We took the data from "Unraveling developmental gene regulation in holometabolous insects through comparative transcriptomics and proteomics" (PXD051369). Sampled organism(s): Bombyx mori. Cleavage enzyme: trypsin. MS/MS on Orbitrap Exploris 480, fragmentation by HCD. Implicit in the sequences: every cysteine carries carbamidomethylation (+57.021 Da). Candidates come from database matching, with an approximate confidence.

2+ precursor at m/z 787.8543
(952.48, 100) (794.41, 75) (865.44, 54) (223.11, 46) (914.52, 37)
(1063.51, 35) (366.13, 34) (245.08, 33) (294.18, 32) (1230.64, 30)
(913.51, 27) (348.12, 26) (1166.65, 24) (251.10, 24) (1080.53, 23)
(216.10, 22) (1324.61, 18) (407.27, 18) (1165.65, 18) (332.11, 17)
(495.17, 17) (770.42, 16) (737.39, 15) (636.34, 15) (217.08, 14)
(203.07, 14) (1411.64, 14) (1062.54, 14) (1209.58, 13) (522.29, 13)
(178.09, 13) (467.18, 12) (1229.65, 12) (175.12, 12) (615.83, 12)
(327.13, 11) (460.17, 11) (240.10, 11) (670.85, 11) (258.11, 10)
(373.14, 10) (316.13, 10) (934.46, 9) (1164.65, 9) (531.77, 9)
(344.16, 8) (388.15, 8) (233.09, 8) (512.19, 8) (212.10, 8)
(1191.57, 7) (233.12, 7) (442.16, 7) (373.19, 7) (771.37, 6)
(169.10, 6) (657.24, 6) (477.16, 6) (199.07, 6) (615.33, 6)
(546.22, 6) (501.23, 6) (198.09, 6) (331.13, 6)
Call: YSDEQSAGTNDLFK (confidence 0.99)
Mods: none
Error: +2.8 ppm
Intensity explained: 72%
Measured neutral mass: 1573.694 Da
Identified fragments: 294.18 -> y2 +FK; 407.27 -> y3 +L; 522.29 -> y4 +D; 636.34 -> y5 +N; 737.39 -> y6 +T; 794.41 -> y7 +G; 865.44 -> y8 +A; 952.48 -> y9 +S; 1080.53 -> y10 +Q; 1209.58 -> y11 +E; 1324.61 -> y12 +D; 1411.64 -> y13 +S; 251.10 -> b2 +YS; 366.13 -> b3 +D; 495.17 -> b4 +E; 934.46 -> y9-H2O; 1062.54 -> y10-H2O; 1063.51 -> y10-NH3; 531.77 -> y10-H2O++; 1191.57 -> y11-H2O; 233.09 -> b2-H2O; 348.12 -> b3-H2O; 477.16 -> b4-H2O; 223.11 -> a2; 467.18 -> a4; 198.09 -> internal-QS-H2O; 203.07 -> internal-SD; 216.10 -> internal-QS; 217.08 -> internal-DE-CO; 240.10 -> internal-EQ-H2O; 245.08 -> internal-DE; 258.11 -> internal-EQ; 331.13 -> internal-TND; 332.11 -> internal-SDE; 344.16 -> internal-QSAG; 373.14 -> internal-DEQ; 388.15 -> internal-GTND; 460.17 -> internal-SDEQ